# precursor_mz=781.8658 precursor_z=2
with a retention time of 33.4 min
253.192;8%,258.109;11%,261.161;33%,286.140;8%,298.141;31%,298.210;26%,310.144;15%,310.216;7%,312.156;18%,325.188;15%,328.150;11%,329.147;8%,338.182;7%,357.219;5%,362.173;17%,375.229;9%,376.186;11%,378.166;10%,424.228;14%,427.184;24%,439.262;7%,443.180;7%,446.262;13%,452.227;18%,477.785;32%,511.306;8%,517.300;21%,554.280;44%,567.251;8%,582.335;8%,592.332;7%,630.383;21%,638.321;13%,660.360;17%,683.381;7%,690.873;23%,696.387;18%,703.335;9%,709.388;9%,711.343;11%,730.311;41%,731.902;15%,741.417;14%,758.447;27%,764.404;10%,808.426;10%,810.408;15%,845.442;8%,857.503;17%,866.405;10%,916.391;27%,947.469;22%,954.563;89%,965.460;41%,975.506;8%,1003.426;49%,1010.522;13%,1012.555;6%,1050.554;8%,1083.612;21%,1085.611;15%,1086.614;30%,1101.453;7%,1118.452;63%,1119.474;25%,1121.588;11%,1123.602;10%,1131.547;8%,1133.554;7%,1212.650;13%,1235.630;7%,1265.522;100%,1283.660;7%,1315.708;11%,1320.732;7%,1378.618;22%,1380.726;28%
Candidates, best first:
- ALIFDSWYDNYR (99%)
PTMs: none; Elemental formula: C74H99N17O21; Precursor mass error: -2.0 ppm; Taxon: Myxococcus xanthus; Observed mass: 1561.717 Da
Labelled peaks: 338.18 y2 | 452.23 y3 | 567.25 y4 | 730.31 y5 | 916.39 y6 | 1003.43 y7 | 1118.45 y8 | 1265.52 y9 | 1378.62 y10 | 298.21 b3 | 376.19 internal IFD
Likely interfering peptide: FLYVDPTEPAEEPVQLAAEVK, 3+, precursor 782.40. Ions: 261.16 b2 | 446.26 y4 | 517.30 y5 | 630.38 y6 | 638.32 b5 | 857.50 y8 | 954.56 y9 | 965.46 b8 | 1133.55 b10 | 1212.65 y11 | 1380.73 y13

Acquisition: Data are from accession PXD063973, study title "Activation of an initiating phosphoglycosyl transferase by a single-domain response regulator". Source species: Myxococcus xanthus DK 1622. Cells grown exponentially in 1% CTT broth; whole-cell SLS lysis, trypsin digest and DIA, or biotin labelling, streptavidin pull-down and on-bead digest with DDA; nanoLC C18, Orbitrap Exploris 480, HCD. Sample details: strain: DK1622 background; material: cells. Enzymatic digestion was performed using trypsin. The spectra come from Orbitrap Exploris 480, and fragmentation was by HCD.